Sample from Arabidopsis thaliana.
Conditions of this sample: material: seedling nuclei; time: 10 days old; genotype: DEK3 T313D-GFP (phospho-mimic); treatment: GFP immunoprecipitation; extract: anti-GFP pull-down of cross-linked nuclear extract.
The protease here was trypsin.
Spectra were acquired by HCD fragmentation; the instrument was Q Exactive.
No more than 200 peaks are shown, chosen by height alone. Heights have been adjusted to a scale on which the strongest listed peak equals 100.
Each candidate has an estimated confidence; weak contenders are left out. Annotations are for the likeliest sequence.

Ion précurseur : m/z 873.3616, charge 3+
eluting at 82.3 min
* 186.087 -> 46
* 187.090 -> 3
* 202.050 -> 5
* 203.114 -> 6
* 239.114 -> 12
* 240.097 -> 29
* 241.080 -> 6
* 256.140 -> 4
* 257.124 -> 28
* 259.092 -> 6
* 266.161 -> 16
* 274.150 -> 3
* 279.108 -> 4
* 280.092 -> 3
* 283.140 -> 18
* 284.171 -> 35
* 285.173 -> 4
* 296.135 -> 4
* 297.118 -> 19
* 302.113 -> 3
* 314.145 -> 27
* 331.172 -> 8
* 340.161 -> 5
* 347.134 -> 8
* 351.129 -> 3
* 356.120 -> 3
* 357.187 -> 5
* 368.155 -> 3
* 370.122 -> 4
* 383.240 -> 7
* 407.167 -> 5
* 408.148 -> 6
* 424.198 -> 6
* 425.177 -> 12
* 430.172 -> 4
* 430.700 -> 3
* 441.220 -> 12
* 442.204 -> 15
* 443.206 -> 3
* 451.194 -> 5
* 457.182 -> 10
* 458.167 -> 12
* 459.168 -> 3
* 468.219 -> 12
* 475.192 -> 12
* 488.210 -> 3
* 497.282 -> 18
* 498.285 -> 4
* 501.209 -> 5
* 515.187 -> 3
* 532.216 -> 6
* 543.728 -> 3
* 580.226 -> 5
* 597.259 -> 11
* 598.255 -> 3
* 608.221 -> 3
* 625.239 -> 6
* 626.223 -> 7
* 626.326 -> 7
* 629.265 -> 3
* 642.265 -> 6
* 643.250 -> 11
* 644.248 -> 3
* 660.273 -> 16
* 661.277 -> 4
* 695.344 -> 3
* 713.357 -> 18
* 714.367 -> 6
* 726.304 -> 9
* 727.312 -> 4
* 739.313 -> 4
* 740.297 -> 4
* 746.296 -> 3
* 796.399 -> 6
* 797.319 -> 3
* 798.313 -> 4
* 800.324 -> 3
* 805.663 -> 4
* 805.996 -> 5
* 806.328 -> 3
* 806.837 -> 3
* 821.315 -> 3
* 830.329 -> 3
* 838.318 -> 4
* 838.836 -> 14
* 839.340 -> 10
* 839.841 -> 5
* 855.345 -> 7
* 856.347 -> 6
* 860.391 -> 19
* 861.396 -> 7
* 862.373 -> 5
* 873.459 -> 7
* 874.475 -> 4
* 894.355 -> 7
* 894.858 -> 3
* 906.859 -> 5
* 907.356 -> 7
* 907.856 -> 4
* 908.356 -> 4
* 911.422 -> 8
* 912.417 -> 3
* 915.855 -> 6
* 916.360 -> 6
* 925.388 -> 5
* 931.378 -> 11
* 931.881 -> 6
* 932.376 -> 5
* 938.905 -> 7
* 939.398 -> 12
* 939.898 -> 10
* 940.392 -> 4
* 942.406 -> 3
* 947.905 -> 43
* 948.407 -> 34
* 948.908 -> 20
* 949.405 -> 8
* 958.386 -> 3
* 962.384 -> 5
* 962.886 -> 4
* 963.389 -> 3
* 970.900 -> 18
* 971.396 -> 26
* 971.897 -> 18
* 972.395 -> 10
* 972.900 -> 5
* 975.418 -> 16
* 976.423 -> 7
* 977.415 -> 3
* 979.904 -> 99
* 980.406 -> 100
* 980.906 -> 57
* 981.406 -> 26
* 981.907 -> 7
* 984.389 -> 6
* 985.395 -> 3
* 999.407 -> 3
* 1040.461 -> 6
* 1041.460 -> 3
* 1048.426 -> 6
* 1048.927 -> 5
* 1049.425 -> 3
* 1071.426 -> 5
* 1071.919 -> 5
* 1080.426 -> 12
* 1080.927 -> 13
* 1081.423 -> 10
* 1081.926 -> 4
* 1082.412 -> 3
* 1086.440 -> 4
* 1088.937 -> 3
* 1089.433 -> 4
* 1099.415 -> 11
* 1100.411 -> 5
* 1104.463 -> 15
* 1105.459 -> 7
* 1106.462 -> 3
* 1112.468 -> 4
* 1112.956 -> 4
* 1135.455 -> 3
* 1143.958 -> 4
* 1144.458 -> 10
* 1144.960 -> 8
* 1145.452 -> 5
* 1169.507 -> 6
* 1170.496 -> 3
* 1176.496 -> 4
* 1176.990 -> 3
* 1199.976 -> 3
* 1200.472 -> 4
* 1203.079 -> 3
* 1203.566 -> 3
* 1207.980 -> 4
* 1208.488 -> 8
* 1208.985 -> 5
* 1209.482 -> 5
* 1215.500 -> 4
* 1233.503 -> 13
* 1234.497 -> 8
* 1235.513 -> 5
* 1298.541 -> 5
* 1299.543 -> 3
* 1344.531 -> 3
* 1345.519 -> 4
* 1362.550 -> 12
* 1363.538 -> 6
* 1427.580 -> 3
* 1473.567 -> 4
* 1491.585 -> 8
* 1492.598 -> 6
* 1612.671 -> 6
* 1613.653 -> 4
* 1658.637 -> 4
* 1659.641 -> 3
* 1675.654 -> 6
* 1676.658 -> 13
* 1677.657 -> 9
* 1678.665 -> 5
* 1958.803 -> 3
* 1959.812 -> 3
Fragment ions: y(2) 284.171; y(3) 383.240; y(4) 497.282; y(5) 626.326; y(6) 713.357; y(7) 860.391; y(7)^2 430.700; y(8) 975.418; y(8)^2 488.210; y(9) 1104.463; y(10) 1233.503; y(11) 1362.550; y(12) 1491.585; y(12)^2 746.296; y(14) 1676.658; y(14)^2 838.836; y(16)^2 931.378; y(17) 1958.803; y(17)^2 979.904; y(18)^2 1088.937; b(2) 186.087; b(3) 314.145; b(4) 442.204; b(5) 660.273; b(8) 942.406; y(2)-18 266.161; y(6)-18 695.344; y(7)-64 796.399; y(8)-64 911.422; y(8)-17 958.386; y(9)-64 1040.461; y(9)-18 1086.440; y(9)-18^2 543.728; y(10)-64 1169.507; y(10)-18 1215.500; y(11)-64 1298.541; y(11)-18 1344.531; y(11)-17 1345.519; y(12)-18 1473.567; y(14)-64 1612.671; y(14)-64^2 806.837; y(14)-17^2 830.329; y(15)-17^2 894.355; y(17)-64^2 947.905; y(17)-18^2 970.900; y(17)-17^2 971.396; y(18)-17^2 1080.426; y(19)-18^2 1143.958; y(19)-17^2 1144.458; y(20)-18^2 1207.980; y(20)-17^2 1208.488; b(3)-18 296.135; b(3)-17 297.118; b(4)-18 424.198; b(4)-17 425.177; b(5)-18 642.265; b(5)-17 643.250; b(6)-18 739.313; b(6)-17 740.297; b(7)-17 797.319; internal-EE-18 241.080; internal-QQ 257.124; internal-EE 259.092; internal-PGQ 283.140; internal-PGQG 340.161; internal-QW[+31.9898] 347.134; internal-PGQGQ 468.219; internal-QQW[+31.9898] 475.192; internal-QW[+31.9898]PG 501.209; internal-PGQGQE 597.259; b(2)+i 187.090; y(2)+i 285.173; b(4)+i 443.206; y(4)+i 498.285; b(5)-17+i 644.248; b(5)+i 661.277; y(6)+i 714.367; y(14)^2+i 839.340; y(14)^2+2i 839.841; y(7)+i 861.396; y(15)-17^2+i 894.858; y(8)-64+i 912.417; y(16)^2+i 931.881; y(16)^2+2i 932.376; y(17)-64^2+i 948.407; y(17)-64^2+2i 948.908; y(17)-64^2+3i 949.405; y(17)-17^2+i 971.897; y(17)-17^2+2i 972.395; y(17)-17^2+3i 972.900; y(8)+i 976.423; y(17)^2+i 980.406; y(17)^2+2i 980.906; y(17)^2+3i 981.406; y(9)-64+i 1041.460; y(18)-17^2+i 1080.927; y(18)-17^2+2i 1081.423; y(18)-17^2+3i 1081.926; y(18)^2+i 1089.433; y(9)+i 1105.459; y(9)+2i 1106.462; y(19)-17^2+i 1144.960; y(19)-17^2+2i 1145.452; y(20)-17^2+i 1208.985; y(20)-17^2+2i 1209.482; y(10)+i 1234.497; y(11)-64+i 1299.543; y(12)+i 1492.598; y(14)+i 1677.657; y(14)+2i 1678.665; y(17)+i 1959.812
Shortlist:
1) GQQQW[+31.9898]PGQGQEEEEDM[+15.9949]SENVHK - probable
Modifications: dioxidation on W5 and oxidation on M16 | Error: +0.3 ppm | Share of listed intensity explained: 73% | Bonds covered: 17 of 21 | Measured neutral mass: 2617.063 Da | Residues whose order the peaks leave open: G1-Q2, G7-Q8, G9-Q10, H21-K22